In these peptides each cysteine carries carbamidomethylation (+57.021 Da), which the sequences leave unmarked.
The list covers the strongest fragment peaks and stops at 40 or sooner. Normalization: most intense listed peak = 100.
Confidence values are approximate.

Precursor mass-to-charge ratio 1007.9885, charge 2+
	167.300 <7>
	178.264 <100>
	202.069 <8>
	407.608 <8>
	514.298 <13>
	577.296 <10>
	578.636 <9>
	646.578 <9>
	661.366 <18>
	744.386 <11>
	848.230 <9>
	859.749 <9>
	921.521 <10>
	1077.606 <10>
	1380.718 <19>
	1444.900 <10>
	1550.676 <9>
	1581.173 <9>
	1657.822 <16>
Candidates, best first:
1. AASEFESSEGVFLFPELR 90%
Formula: C92H135N21O30 | Calculated monoisotopic mass: 2013.9684 Da | Precursor error: -2.9 ppm | Matched intensity: 24% | Bond coverage: 5 of 17 | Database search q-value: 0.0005 | Observed mass: 2013.962 Da
Matched peaks: {"1380.718": "y(12)", "661.366": "y(5)", "514.298": "y(4)", "1077.606": "y(9)", "921.521": "y(7)"}

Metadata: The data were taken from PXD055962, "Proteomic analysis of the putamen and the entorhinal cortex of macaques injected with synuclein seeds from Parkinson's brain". Conditions of this sample: organism: Papio (baboon). Protein cleavage by trypsin. Run on Orbitrap Fusion Lumos, fragmented with HCD.